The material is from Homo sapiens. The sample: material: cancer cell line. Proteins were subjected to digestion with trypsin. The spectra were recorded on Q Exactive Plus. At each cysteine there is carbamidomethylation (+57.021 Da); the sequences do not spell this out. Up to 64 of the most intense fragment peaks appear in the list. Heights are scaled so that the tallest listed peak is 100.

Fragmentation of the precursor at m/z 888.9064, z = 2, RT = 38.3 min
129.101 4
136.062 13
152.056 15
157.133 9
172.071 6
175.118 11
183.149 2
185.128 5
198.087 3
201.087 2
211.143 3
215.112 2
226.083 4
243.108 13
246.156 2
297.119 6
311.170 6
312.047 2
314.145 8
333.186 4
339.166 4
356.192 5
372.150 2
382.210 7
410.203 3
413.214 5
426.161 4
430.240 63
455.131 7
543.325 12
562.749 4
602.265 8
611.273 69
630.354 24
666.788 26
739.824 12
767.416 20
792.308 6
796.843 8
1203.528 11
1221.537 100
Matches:
- ALNGAEPNY(ph)HSLPSAR (99%)
Modifications: phosphorylation on Y9; Elemental formula: C73H114N23O27P; Calculated monoisotopic mass: 1775.7992 Da; Precursor error: -0.5 ppm; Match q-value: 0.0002; Protein: Ragulator complex protein LAMTOR1 (LAMTOR1, Q6IAA8); Protein positions: 32-47; Species: Homo sapiens; Neutral mass: 1775.798 Da; Order not shown by the fragments: A1-L2, A5-E6, N8-Y9
Assignments:
mz,ion
157.133,a2
172.071,int. NG
175.118,y1
183.149,int. LP-CO
185.128,b2
201.087,int. AE
211.143,int. LP
243.108,int. NGA
246.156,y2
333.186,y3
339.166,b4-NH3
356.192,b4
372.150,int. NGAE
410.203,b5-NH3
413.214,y4-NH3
430.240,y4
455.131,int. PNY(ph)
543.325,y5
562.749,y9(2+)
602.265,y10-H2O(2+)
611.273,y10(2+)
630.354,y6
666.788,y11-H2O(2+)
739.824,y13(2+)
767.416,y7
792.308,int. PNY(ph)HSL
796.843,y14(2+)
1203.528,y10-H2O
1221.537,y10